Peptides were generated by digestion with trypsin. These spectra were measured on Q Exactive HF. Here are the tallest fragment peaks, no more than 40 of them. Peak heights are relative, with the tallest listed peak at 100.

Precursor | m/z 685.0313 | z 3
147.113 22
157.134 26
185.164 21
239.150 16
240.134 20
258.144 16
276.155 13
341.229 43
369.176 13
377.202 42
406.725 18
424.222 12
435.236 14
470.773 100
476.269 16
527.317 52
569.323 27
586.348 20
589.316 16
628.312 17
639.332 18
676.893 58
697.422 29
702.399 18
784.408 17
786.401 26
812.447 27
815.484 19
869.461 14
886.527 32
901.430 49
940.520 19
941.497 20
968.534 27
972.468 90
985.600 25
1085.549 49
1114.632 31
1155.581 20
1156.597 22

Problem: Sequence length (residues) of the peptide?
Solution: The peptide has 18 residues.

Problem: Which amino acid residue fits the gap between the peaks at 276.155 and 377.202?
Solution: The separation is 101.047, consistent with threonine (T) at residue mass 101.048.

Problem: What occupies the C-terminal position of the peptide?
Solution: Lysine, K.

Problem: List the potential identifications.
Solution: AIRPMKDGVIADFYVTEK
Reliability: very high, 99%

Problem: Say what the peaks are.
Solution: 147.11 (y1), 276.16 (y2), 377.20 (y3), 476.27 (y4), 639.33 (y5), 786.40 (y6), 901.43 (y7), 972.47 (y8), 1085.55 (y9), 341.23 (b3), 569.32 (b5), 697.42 (b6), 812.45 (b7), 406.73 (b7^2), 869.46 (b8), 435.24 (b8^2), 968.53 (b9), 258.14 (y2-18), 157.13 (a2), 628.31 (PMKDGV internal)

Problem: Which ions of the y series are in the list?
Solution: y1, y2, y3, y4, y5, y6, y7, y8 and y9.

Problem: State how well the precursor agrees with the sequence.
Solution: +0.3 ppm, based on a calculated m/z of 685.0311.

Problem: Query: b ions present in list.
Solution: b3, b5, b6, b7, b8 and b9.